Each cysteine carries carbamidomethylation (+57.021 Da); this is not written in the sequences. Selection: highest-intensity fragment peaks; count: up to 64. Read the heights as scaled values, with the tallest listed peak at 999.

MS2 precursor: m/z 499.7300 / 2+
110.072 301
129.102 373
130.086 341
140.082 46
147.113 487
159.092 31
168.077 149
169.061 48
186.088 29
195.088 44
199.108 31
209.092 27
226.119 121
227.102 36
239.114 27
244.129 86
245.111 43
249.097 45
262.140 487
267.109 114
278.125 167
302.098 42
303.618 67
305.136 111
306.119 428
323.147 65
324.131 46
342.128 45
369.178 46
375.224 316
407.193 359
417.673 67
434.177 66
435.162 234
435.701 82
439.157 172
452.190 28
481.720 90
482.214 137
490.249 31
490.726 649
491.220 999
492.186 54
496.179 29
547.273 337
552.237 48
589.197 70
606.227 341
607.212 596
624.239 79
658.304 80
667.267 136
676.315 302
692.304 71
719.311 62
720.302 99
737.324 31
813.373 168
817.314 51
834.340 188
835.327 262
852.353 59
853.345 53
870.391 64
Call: QGHEGDIDK
Conf.: 99%
Chemical formula: C40H63N13O17; Backbone bonds with an ion: 8 of 8; Species: Homo sapiens; Residues whose order the peaks leave open: none
Peaks accounted for:
p-NH3(2+)	491.220
p-H2O(2+)	490.726
b6-NH3	607.212
y1	147.113
y2	262.140
b3-NH3	306.119
y1-H2O	129.102
y7(2+)	407.193
b6-H2O	606.227
y1-NH3	130.086
y5	547.273
y3	375.224
y6	676.315
Imm-H	110.072
b8-NH3	835.327
b4-NH3	435.162
b8-H2O	834.340
int(HEGD)	439.157
y7	813.373
b2-H2O	168.077
int(HE)	267.109
b3-H2O	305.136
b7-NH3	720.302
y2-H2O	244.129
y8(2+)	435.701
y6-H2O	658.304
b6	624.239
b6-H2O(2+)	303.618
b8-H2O(2+)	417.673
b4-H2O	434.177
b3	323.147
y8	870.391
b7-H2O	719.311
b8	852.353
b5-NH3	492.186
b2-NH3	169.061
int(GHE)	324.131
int(HE-H2O)	249.097
int(GH)	195.088
y2-NH3	245.111
int(EGD)	302.098
b7	737.324
y4	490.249
b2	186.088
b4	452.190
int(HE-CO)	239.114

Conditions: The sample is from Homo sapiens. Frag. method: HCD.